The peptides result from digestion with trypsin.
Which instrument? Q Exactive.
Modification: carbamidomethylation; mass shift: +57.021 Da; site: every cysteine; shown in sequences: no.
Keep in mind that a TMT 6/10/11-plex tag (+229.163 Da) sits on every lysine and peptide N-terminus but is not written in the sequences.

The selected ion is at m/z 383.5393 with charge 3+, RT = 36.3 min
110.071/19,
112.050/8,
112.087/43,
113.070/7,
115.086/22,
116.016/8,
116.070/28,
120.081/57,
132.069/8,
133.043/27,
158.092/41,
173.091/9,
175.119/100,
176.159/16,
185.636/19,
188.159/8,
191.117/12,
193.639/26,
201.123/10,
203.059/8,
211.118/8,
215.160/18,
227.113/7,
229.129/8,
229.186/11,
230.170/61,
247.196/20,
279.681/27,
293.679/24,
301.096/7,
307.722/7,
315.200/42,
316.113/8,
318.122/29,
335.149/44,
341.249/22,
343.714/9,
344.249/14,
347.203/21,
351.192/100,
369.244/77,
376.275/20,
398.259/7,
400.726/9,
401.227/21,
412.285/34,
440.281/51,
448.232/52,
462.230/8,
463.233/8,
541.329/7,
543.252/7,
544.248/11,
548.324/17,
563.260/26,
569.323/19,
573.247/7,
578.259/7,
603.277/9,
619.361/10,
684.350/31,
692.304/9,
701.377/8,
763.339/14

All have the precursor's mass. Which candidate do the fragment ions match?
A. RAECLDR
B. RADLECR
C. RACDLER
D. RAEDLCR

D. Matching b and y ions: 6 for A, 5 for B, 4 for C and 10 for D.

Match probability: 99%
Interpreted peaks: 112.087 immonium R-NH3, 133.043 immonium C(cam), 158.092 y1-NH3, 175.119 y1, 193.639 b1(2+), 230.170 whole tag, 293.679 b3(2+), 316.113 int(AED), 318.122 y2-NH3, 335.149 y2, 351.192 b4(2+), 440.281 b2-NH3, 448.232 y3, 563.260 y4, 569.323 b3-NH3, 684.350 b4-NH3, 692.304 y5, 701.377 b4, 763.339 y6